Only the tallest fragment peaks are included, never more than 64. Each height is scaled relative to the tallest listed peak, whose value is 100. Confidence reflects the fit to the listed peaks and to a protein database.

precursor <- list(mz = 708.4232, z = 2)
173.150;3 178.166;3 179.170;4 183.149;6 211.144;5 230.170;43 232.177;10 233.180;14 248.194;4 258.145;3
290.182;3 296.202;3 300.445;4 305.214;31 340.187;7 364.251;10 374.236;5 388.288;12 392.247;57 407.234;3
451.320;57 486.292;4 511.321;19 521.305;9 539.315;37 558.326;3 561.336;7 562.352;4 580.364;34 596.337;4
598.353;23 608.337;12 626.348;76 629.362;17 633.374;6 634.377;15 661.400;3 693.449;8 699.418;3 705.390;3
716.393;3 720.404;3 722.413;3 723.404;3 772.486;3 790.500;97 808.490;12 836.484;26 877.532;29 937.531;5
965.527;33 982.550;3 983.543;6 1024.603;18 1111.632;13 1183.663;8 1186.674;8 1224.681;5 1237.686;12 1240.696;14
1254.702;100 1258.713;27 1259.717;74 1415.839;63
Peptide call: (+304.21)-SFSPLEK(+304.21) - 0.99
PTMs: a TMTpro tag on the N-terminus and a TMTpro tag on K7
Calculated mass: 1414.8317 Da
Explained intensity: 60%
Protein match: Sarcalumenin (SRL, Q86TD4)
Protein's organism: Homo sapiens
Stretches of unproven order: none
Assigned peaks: 183.149: internal PL-CO, 211.144: internal PL, 305.214: tag ion, 340.187: internal PLE, 364.251: a1, 392.247: b1, 451.320: y1, 511.321: a2, 521.305: b2-H2O, 539.315: b2, 562.352: y2-H2O, 580.364: y2, 598.353: a3, 608.337: b3-H2O, 626.348: b3, 693.449: y3, 699.418: p-H2O^2+, 705.390: b4-H2O, 723.404: b4, 772.486: y4-H2O, 790.500: y4, 808.490: a5, 836.484: b5, 877.532: y5, 937.531: a6, 965.527: b6, 1024.603: y6, 1415.839: p

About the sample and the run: Sample origin: Homo sapiens. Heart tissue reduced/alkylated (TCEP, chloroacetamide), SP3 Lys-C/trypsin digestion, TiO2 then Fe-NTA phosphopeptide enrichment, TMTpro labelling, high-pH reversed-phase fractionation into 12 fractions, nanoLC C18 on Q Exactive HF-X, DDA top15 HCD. Protease for the digest: trypsin. Instrument | Q Exactive HF-X. These are deconvoluted peaks, so an ion of higher charge, the precursor included, can appear at its 1+ m/z.